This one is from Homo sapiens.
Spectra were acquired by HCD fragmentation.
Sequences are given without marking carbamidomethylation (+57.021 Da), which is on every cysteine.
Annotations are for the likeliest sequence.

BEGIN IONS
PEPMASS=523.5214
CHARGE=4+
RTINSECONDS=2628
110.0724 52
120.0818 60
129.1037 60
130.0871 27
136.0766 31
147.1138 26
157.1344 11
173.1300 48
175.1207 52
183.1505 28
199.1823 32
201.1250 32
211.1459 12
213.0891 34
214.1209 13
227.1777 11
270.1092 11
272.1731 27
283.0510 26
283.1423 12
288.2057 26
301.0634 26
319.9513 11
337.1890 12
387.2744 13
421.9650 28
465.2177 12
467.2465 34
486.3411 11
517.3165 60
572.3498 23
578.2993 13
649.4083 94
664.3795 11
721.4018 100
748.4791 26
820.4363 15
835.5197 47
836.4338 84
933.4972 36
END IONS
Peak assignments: [(175.1207, "y1"), (288.2057, "y2"), (517.3165, "y4"), (664.3795, "y5"), (721.4018, "y6"), (836.4338, "y7"), (933.4972, "y8"), (467.2465, "y8^2"), (270.1092, "int(PDG)"), (120.0818, "Imm-F")]
Proposed peptide: ADFSGNPLSRLPDGFTQLR (confidence 0.90)
Modified residues: none | Formula: C92H143N27O29 | Calculated mass: 2090.0545 Da | Species: Homo sapiens | Order not fixed by the main ion series: A1-L11, T16-Q17